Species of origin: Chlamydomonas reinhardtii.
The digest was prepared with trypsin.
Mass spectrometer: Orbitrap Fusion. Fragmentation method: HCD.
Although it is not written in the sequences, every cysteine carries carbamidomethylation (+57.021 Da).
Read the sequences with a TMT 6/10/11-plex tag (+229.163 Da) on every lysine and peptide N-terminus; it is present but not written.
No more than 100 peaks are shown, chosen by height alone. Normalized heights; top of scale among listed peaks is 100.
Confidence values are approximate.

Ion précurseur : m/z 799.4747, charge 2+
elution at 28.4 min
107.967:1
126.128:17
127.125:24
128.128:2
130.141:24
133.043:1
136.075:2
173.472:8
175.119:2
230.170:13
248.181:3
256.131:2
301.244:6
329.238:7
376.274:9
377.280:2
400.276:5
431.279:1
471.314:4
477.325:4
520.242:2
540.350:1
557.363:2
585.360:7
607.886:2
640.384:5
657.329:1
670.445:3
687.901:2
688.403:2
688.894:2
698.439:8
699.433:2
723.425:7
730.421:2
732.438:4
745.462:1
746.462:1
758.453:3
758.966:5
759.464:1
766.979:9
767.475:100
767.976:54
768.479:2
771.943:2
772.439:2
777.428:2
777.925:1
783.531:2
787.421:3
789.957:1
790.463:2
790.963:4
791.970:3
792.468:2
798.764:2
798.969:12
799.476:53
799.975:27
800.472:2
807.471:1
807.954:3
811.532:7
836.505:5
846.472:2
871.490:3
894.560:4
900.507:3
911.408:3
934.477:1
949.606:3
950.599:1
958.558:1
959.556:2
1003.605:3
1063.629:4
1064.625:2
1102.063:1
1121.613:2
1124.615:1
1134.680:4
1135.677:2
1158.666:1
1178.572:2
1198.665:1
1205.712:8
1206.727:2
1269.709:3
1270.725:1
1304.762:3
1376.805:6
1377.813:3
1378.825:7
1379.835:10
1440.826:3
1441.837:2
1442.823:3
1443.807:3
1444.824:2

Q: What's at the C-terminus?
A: K, lysine.

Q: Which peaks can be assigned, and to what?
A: 126.128 -> tag reporter; 127.125 -> tag reporter; 128.128 -> tag reporter; 130.141 -> tag reporter; 136.075 -> Imm-Y; 230.170 -> tag ion; 301.244 -> a1; 329.238 -> b1; 376.274 -> y1; 377.280 -> y1+i; 400.276 -> b2; 471.314 -> b3; 477.325 -> y2; 557.363 -> a4; 585.360 -> b4; 640.384 -> y3; 670.445 -> a5; 698.439 -> b5; 723.425 -> y4-CH4SO; 767.475 -> precursor-CH4SO(2+); 767.976 -> precursor-CH4SO(2+)+i; 768.479 -> precursor-CH4SO(2+)+2i; 783.531 -> a6; 787.421 -> y4; 790.463 -> precursor-H2O(2+); 790.963 -> precursor-NH3(2+); 799.476 -> precursor(2+); 799.975 -> precursor(2+)+i; 800.472 -> precursor(2+)+2i; 811.532 -> b6; 836.505 -> y5-CH4SO; 894.560 -> b7-CH4SO; 900.507 -> y5; 958.558 -> b7; 959.556 -> b7+i; 1063.629 -> y7-CH4SO; 1064.625 -> y7-CH4SO+i; 1121.613 -> b8; 1158.666 -> b9-CH4SO; 1198.665 -> y8; 1205.712 -> y9-CH4SO; 1269.709 -> y9

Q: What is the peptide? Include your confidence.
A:
- VAANLLM[+15.9949]YTK | 99%